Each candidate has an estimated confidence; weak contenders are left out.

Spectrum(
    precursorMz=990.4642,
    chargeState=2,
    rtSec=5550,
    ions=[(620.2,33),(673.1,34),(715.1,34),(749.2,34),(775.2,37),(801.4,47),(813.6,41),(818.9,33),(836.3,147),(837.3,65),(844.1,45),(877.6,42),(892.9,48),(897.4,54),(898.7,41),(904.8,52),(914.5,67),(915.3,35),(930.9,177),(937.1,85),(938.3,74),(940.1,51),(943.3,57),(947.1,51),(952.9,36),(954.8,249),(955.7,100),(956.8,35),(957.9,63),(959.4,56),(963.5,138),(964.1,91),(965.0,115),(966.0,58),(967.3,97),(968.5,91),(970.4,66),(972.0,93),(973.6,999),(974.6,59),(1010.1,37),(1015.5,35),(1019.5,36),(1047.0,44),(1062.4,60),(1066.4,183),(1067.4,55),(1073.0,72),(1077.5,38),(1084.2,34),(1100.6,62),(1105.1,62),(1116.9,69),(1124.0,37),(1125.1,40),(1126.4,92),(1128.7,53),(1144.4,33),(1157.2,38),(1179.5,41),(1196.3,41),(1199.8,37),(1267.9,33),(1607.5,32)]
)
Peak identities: 620.2 -> y5, 749.2 -> y6 +E, 836.3 -> y7 +S, 1066.4 -> y9 +TE, 1179.5 -> y10 +L, 801.4 -> b7, 914.5 -> b8 +L, 1015.5 -> b9 +T, 1144.4 -> b10 +E, 1126.4 -> b10-H2O, 837.3 -> y7 isotope, 915.3 -> b8 isotope, 1067.4 -> y9 isotope
Best hit: [Carbamidomethyl]-SSLLDDLLTESEDMAQR (doubtful)

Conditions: Protease: trypsin. The method of fragmentation was CID. Fragments were measured at unit resolution, so match them within 0.5 m/z.